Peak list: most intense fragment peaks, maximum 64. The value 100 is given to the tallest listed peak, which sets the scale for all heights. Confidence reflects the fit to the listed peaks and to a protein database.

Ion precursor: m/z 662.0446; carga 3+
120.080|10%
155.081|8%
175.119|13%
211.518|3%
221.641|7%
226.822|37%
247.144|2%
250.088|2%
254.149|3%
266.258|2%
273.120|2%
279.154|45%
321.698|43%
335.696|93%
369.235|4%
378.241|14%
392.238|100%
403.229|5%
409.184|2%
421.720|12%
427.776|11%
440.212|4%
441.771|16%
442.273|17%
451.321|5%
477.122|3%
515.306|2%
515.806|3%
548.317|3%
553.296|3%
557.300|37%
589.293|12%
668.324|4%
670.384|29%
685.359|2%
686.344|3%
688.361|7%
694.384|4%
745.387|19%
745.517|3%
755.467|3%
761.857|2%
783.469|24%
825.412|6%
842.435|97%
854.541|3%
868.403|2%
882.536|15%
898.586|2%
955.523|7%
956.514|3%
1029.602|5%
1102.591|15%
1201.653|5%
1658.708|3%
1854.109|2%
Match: [TMTpro]-HDILVFLPGVGEIDR, 0.99
Mods: a TMTpro tag on the N-terminus | Elemental formula: C85[13C]7H147N21[15N]2O25 | Calculated monoisotopic mass: 1983.1114 Da | Error: +0.3 ppm | Share of listed intensity explained: 79% | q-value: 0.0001 | Stretches of unproven order: G11-E12, I13-D14
Explained peaks:
120.080|10% immonium F
155.081|8% int PG
175.119|13% y1
211.518|3% ?
221.641|7% b1++
226.822|37% ?
247.144|2% int VF
250.088|2% ?
254.149|3% int PGV
266.258|2% ?
273.120|2% y2-NH3
279.154|45% b2++
321.698|43% ?
335.696|93% b3++
369.235|4% ?
378.241|14% ?
392.238|100% b4++
403.229|5% y3
409.184|2% ?
421.720|12% y8++
427.776|11% ?
440.212|4% int PGVGE
441.771|16% b5++
442.273|17% b1
451.321|5% ?
477.122|3% ?
515.306|2% b6++
515.806|3% ?
548.317|3% ?
553.296|3% int PGVGEI
557.300|37% b2
589.293|12% y5
668.324|4% ?
670.384|29% b3
685.359|2% ?
686.344|3% ?
688.361|7% y6
694.384|4% ?
745.387|19% y7
745.517|3% ?
755.467|3% ?
761.857|2% ?
783.469|24% b4
825.412|6% y8-NH3
842.435|97% y8
854.541|3% a5
868.403|2% ?
882.536|15% b5
898.586|2% ?
955.523|7% y9
956.514|3% ?
1029.602|5% b6
1102.591|15% y10
1201.653|5% y11
1658.708|3% ?
1854.109|2% ?

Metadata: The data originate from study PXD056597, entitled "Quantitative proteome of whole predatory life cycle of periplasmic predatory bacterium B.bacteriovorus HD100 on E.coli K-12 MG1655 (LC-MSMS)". The sample was sourced from Bdellovibrio bacteriovorus HD100. Proteins were cut into peptides with trypsin. Acquisition instrument: Orbitrap Fusion Lumos.